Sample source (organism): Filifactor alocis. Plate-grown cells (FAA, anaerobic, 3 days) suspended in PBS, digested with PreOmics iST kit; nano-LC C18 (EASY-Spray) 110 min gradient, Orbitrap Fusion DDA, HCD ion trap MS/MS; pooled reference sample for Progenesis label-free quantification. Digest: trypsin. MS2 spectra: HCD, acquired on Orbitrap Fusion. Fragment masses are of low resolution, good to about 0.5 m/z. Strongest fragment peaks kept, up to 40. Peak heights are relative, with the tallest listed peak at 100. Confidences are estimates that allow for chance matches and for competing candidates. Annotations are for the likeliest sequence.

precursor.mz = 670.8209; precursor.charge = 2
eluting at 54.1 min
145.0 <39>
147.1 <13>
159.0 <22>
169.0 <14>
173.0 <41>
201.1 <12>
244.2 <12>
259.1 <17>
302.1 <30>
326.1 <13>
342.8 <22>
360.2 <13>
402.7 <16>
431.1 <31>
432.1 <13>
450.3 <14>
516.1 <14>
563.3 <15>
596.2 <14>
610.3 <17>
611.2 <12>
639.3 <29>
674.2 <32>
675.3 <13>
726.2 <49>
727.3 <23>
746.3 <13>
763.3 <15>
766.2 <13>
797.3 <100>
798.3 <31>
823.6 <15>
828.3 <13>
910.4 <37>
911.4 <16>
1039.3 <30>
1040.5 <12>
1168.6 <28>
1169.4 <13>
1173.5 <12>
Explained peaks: {"639.3": "y5", "726.2": "y6", "797.3": "y7", "910.4": "y8", "1039.3": "y9", "1168.6": "y10", "173.0": "b2", "302.1": "b3", "431.1": "b4", "145.0": "a2", "727.3": "y6 isotope", "798.3": "y7 isotope", "911.4": "y8 isotope", "1040.5": "y9 isotope", "1169.4": "y10 isotope"}
Possible peptides: {"TAEEIASFTRES": 0.99}
Modified residues: none
Theoretical neutral mass: 1339.6256 Da
Error: +1.2 ppm
Bond coverage: 6 of 11
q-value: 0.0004
Taxon: Filifactor alocis
Residues the ladder does not order: T1-A2, F8-S12